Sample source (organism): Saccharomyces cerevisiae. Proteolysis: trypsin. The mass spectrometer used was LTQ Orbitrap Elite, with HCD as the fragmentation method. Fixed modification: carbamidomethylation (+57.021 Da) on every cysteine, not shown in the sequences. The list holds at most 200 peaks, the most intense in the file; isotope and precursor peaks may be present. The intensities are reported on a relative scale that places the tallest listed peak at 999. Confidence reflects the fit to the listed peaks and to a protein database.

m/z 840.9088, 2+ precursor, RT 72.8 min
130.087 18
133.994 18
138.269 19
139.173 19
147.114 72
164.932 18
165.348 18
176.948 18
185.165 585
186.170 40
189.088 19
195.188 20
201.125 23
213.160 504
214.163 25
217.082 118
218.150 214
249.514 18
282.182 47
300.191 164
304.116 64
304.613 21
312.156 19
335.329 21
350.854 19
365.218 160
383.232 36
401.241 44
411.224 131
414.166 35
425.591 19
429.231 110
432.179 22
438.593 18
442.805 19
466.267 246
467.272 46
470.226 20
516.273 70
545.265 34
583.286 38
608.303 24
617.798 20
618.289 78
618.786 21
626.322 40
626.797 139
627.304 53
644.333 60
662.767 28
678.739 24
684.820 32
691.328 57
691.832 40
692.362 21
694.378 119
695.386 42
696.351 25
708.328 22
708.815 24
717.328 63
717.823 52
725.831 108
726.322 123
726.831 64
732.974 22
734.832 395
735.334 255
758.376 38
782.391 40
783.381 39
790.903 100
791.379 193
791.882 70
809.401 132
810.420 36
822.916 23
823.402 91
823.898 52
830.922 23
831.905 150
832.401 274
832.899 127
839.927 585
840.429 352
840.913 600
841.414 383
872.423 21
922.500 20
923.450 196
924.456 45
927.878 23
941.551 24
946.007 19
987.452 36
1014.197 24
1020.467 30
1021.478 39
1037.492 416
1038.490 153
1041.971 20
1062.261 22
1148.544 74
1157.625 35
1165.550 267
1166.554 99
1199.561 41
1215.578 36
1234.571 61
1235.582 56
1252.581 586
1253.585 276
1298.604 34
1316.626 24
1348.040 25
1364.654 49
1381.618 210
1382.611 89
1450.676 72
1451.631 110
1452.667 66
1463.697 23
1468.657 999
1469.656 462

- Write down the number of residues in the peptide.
  Residue count: 14.

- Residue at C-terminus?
  Lysine [K].

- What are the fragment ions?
  * 147.114 = y1 +K
* 218.150 = y2 +A
* 365.218 = y3 +F
* 466.267 = y4 +T
* 694.378 = y5 +K[Succinyl]
* 809.401 = y6 +D
* 923.450 = y7 +N
* 1037.492 = y8 +N
* 1165.550 = y9 +Q
* 583.286 = y9++
* 1252.581 = y10 +S
* 626.797 = y10++
* 1381.618 = y11 +E
* 691.328 = y11++
* 1468.657 = y12 +S
* 734.832 = y12++
* 791.379 = y13++ +I
* 213.160 = b2 +VI
* 300.191 = b3 +S
* 429.231 = b4 +E
* 516.273 = b5 +S
* 644.333 = b6 +Q
* 758.376 = b7 +N
* 872.423 = b8 +N
* 987.452 = b9 +D
* 1463.697 = b12 +K[Succinyl]TF
* 130.087 = y1-NH3
* 201.125 = y2-NH3
* 1020.467 = y8-NH3
* 1148.544 = y9-NH3
* 1234.571 = y10-H2O
* 617.798 = y10-H2O++
* 618.289 = y10-NH3++
* 1450.676 = y12-H2O
* 1451.631 = y12-NH3
* 725.831 = y12-H2O++
* 726.322 = y12-NH3++
* 282.182 = b3-H2O
* 411.224 = b4-H2O
* 626.322 = b6-H2O
* 1298.604 = b11-H2O
* 185.165 = a2
* 401.241 = a4
* 831.905 = parent-H2O++
* 832.401 = parent-NH3++
* 840.913 = parent++
* 189.088 = internal SE-CO
* 217.082 = internal SE
* 304.116 = internal SES
* 186.170 = a2 13C
* 214.163 = b2 13C
* 467.272 = y4 13C
* 618.786 = y10-NH3++ 13C
* 627.304 = y10++ 13C
* 691.832 = y11++ 13C
* 695.386 = y5 13C
* 735.334 = y12++ 13C
* 791.882 = y13++ 13C
* 832.899 = parent-NH3++ 13C
* 841.414 = parent++ 13C
* 924.456 = y7 13C
* 1038.490 = y8 13C
* 1166.554 = y9 13C
* 1235.582 = y10-H2O 13C
* 1253.585 = y10 13C
* 1382.611 = y11 13C
* 1469.656 = y12 13C

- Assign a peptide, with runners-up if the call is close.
  1. VISESQNNDK[Succinyl]TFAK (prob. 0.99)

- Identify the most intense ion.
  m/z 1468.657 = y12; the last 12 residues (SESQNNDKTFAK), charge 1+.

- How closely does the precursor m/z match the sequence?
  m/z calculated: 840.9074. Resulting error: +1.7 ppm.

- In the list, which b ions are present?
  b2, b3, b4, b5, b6, b7, b8, b9 and b12.